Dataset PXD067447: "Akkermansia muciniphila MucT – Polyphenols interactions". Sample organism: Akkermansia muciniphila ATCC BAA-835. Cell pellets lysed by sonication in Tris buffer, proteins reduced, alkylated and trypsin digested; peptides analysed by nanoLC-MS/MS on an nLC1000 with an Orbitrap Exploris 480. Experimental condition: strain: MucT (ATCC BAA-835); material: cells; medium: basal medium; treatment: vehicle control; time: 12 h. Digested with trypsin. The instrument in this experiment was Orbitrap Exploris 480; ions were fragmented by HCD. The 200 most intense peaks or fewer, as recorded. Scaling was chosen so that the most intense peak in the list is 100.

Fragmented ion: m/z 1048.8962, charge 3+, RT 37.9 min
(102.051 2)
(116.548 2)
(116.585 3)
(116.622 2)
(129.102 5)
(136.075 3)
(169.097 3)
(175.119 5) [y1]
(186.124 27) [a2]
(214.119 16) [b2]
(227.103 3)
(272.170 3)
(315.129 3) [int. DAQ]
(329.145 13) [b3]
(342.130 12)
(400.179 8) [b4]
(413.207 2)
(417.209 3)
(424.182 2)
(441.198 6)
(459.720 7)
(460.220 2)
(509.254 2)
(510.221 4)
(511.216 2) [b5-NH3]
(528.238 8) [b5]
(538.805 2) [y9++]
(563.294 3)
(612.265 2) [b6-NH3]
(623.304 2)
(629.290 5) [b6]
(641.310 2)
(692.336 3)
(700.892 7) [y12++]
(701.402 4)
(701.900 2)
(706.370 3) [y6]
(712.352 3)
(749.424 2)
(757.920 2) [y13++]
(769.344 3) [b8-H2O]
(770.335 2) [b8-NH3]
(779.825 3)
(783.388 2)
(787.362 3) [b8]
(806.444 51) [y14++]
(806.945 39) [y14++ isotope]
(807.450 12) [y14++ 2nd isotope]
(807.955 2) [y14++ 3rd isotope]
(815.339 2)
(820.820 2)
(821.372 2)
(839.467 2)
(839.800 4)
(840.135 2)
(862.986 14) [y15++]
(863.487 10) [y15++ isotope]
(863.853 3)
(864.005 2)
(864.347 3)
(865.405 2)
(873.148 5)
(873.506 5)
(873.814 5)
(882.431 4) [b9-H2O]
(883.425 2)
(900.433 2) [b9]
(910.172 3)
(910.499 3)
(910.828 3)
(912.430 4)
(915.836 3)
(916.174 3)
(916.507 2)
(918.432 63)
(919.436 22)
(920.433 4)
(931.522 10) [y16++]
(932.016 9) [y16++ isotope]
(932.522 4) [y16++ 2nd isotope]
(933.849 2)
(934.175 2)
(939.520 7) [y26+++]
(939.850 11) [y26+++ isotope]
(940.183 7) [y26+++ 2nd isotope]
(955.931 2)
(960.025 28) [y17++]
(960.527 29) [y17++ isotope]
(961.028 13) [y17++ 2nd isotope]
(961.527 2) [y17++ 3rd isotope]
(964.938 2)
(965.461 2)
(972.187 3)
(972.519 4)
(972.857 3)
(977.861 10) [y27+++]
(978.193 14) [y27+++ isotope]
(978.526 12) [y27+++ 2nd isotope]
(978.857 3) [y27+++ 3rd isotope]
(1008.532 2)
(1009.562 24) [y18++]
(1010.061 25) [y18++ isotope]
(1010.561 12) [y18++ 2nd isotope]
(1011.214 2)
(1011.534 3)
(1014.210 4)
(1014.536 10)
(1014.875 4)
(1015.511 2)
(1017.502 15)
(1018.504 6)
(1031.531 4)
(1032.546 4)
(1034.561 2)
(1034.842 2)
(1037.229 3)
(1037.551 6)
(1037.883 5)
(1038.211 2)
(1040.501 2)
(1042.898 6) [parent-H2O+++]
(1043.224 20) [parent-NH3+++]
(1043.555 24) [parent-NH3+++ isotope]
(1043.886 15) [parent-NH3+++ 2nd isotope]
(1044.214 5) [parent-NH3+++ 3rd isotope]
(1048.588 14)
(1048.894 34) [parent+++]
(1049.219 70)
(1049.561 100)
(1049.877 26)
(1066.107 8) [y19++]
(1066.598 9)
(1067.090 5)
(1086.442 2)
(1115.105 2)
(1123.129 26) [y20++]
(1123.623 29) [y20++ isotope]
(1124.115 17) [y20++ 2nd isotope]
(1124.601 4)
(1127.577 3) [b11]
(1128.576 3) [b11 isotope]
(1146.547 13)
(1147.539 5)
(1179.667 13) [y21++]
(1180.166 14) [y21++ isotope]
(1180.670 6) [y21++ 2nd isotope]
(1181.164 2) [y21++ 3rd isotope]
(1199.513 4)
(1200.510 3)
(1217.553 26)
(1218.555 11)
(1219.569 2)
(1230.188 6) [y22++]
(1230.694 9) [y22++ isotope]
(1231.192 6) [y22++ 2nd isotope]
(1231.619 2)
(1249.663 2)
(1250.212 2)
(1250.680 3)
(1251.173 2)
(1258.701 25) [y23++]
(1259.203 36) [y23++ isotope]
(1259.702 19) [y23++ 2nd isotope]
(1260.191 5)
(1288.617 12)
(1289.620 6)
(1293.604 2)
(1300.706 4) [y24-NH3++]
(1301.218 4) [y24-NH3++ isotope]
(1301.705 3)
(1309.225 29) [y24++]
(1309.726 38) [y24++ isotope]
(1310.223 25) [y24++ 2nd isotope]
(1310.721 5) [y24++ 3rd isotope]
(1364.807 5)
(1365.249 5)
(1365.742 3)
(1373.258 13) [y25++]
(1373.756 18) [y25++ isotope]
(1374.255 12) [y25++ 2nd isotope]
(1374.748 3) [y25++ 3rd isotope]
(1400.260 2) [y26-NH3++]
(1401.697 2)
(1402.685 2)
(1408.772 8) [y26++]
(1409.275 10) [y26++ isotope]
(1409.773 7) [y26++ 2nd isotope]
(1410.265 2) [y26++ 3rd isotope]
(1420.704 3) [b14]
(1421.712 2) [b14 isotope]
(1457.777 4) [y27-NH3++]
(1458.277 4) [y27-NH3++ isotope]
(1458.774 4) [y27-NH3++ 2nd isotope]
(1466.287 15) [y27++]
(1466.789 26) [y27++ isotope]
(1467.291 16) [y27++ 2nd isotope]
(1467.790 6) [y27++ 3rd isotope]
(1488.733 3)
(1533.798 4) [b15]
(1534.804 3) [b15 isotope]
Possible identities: {"NVDAQTGTINIVGHIPNPNLTLRPGMFVR": 0.99}
Formula: C138H226N42O40S | Calculated monoisotopic mass: 3143.6662 Da | Bond coverage: 19 of 28 | Protein match: Efflux transporter, RND family, MFP subunit (Amuc_2041, B2UP80) | Location: 263-291 | Taxon: Akkermansia muciniphila
Probably mixed in: MKNYYDDSSLPEDVSLAAEVPEEYGAPR/3 at m/z 1049.15, with 272.17 y2, 563.29 y5, 692.34 y6, 815.34 b6, 918.43 y8, 1017.50 y9, 1146.55 y10, 1288.62 y12, 1401.70 y13, 1488.73 y14